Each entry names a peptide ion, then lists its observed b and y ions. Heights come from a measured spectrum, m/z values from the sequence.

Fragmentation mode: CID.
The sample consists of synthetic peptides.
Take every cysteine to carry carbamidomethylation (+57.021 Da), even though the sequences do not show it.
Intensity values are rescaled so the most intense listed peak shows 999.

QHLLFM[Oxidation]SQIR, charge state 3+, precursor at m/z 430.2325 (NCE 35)
(175.119 143) y1+,
(252.150 71) y4++,
(288.203 285) y2+,
(320.184 143) b5++,
(325.668 285) y5++,
(393.702 999) b6++,
(399.202 428) y6++,
(416.262 357) y3+,
(492.293 285) b4+,
(501.247 214) b8++,
(503.294 928) y4+,
(639.361 214) b5+,
(650.329 143) y5+

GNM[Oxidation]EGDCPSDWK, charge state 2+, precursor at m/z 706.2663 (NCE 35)
(319.107 70) b3+,
(333.192 420) y2+,
(448.219 200) y3+,
(505.171 30) b5+,
(535.251 50) y4+,
(547.216 10) y9++,
(620.198 899) b6+,
(632.304 999) y5+,
(677.756 110) y11++,
(780.229 280) b7+,
(792.334 519) y6+,
(877.281 20) b8+,
(907.361 140) y7+,
(964.383 699) y8+,
(1079.340 460) b10+,
(1093.426 410) y9+,
(1240.461 20) y10+,
(1265.420 170) b11+

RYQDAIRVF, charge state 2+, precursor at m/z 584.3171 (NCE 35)
(166.086 10) y1+,
(265.155 30) y2+,
(303.192 20) y5++,
(320.172 20) b2+,
(360.706 30) y6++,
(374.193 10) b6++,
(421.256 50) y3+,
(448.230 40) b3+,
(452.243 679) b7++,
(501.778 210) b8++,
(506.267 20) y8++,
(534.340 70) y4+,
(563.257 999) b4+,
(605.377 939) y5+,
(634.294 140) b5+,
(720.404 50) y6+,
(747.378 120) b6+,
(848.462 40) y7+,
(1002.548 50) b8+,
(1011.526 80) y8+

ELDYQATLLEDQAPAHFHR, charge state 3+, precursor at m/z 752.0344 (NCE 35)
(243.134 10) b2+,
(312.178 10) y2+,
(358.161 20) b3+,
(382.701 50) y6++,
(418.220 40) y7++,
(459.246 20) y3+,
(482.249 30) y8++,
(521.224 20) b4+,
(539.763 90) y9++,
(596.305 10) y4+,
(604.284 180) y10++,
(649.283 20) b5+,
(660.826 330) y11++,
(667.342 20) y5+,
(717.368 270) y12++,
(720.320 40) b6+,
(764.395 30) y6+,
(767.892 460) y13++,
(803.410 999) y14++,
(835.432 10) y7+,
(867.440 519) y15++,
(898.429 110) b16++,
(934.452 30) b8+,
(948.971 150) y16++,
(963.491 20) y8+,
(1006.485 310) y17++,
(1047.536 20) b9+

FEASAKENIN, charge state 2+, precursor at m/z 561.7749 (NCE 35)
(246.145 30) y2+,
(277.118 539) b2+,
(348.155 180) b3+,
(360.188 20) y3+,
(388.201 10) y7++,
(423.719 40) y8++,
(435.187 80) b4+,
(439.206 30) b8++,
(488.241 90) y9++,
(489.230 80) y4+,
(495.748 420) b9++,
(506.225 100) b5+,
(617.325 220) y5+,
(634.320 40) b6+,
(688.362 220) y6+,
(763.362 40) b7+,
(775.394 420) y7+,
(846.432 999) y8+,
(877.405 130) b8+,
(975.474 20) y9+,
(990.489 809) b9+

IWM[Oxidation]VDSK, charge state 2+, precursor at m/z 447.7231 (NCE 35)
(147.113 20) y1+,
(234.145 390) y2+,
(300.171 380) b2+,
(349.172 50) y3+,
(391.181 160) y6++,
(546.274 40) b4+,
(595.276 999) y5+,
(661.301 390) b5+,
(748.333 20) b6+,
(781.355 310) y6+

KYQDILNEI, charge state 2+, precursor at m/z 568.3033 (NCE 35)
(261.145 80) y2+,
(292.166 30) b2+,
(375.187 330) y3+,
(381.213 10) b6++,
(420.224 190) b3+,
(438.235 40) b7++,
(488.271 519) y4+,
(502.756 999) b8++,
(535.251 70) b4+,
(601.356 40) y5+,
(648.335 739) b5+,
(716.383 110) y6+,
(761.419 739) b6+,
(844.441 20) y7+,
(875.462 320) b7+,
(1004.505 430) b8+

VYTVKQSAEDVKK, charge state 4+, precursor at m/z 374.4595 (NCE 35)
(147.113 20) y1+,
(187.642 150) y3++,
(245.155 20) y4++,
(263.139 80) b2+,
(275.208 20) y2+,
(296.179 30) b5++,
(302.163 20) y8+++,
(345.195 30) y6++,
(360.208 30) b6++,
(364.187 10) b3+,
(388.711 20) y7++,
(411.566 999) y11+++,
(450.242 20) b12+++,
(452.740 20) y8++,
(463.255 10) b4+,
(465.921 420) y12+++,
(489.303 30) y4+,
(516.788 50) y9++,
(561.277 30) b10++,
(566.322 20) y10++,
(618.346 10) y5+

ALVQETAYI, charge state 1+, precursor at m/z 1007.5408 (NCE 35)
(412.255 10) b4+,
(541.298 50) b5+,
(596.293 30) y5+,
(642.346 80) b6+,
(713.383 500) b7+,
(724.351 60) y6+,
(823.420 20) y7+,
(876.446 999) b8+

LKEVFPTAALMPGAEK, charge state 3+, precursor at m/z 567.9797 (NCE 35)
(242.186 50) b2+,
(251.137 60) y5++,
(276.155 20) y2+,
(316.657 50) y6++,
(347.193 20) y3+,
(357.713 40) b6++,
(373.199 80) y7++,
(404.214 30) y4+,
(408.718 80) y8++,
(443.755 200) b8++,
(470.297 200) b4+,
(479.274 240) b9++,
(494.760 20) y10++,
(501.267 999) y5+,
(535.816 519) b10++,
(543.287 180) y11++,
(601.336 539) b11++,
(616.821 80) y12++,
(617.366 240) b5+,
(632.307 739) y6+,
(649.862 10) b12++,
(678.373 20) b13++,
(714.419 50) b6+,
(730.876 30) y14++,
(745.391 390) y7+,
(778.413 60) b15++,
(794.924 20) y15++,
(815.466 60) b7+,
(816.428 170) y8+,
(886.503 50) b8+,
(887.466 70) y9+,
(957.540 90) b9+,
(988.513 30) y10+,
(1070.625 40) b10+,
(1201.665 10) b11+

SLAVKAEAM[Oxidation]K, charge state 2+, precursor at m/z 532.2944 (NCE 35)
(201.123 430) b2+,
(250.166 28) b5++,
(272.160 708) b3+,
(283.136 14) y5++,
(285.684 14) b6++,
(294.148 97) y2+,
(347.184 69) y6++,
(365.185 264) y3+,
(371.229 319) b4+,
(396.718 236) y7++,
(432.236 999) y8++,
(459.242 97) b9++,
(488.778 83) y9++,
(494.228 264) y4+,
(499.324 472) b5+,
(565.265 763) y5+,
(570.361 97) b6+,
(693.360 819) y6+,
(699.404 264) b7+,
(770.441 111) b8+,
(792.428 458) y7+,
(863.466 569) y8+,
(917.476 208) b9+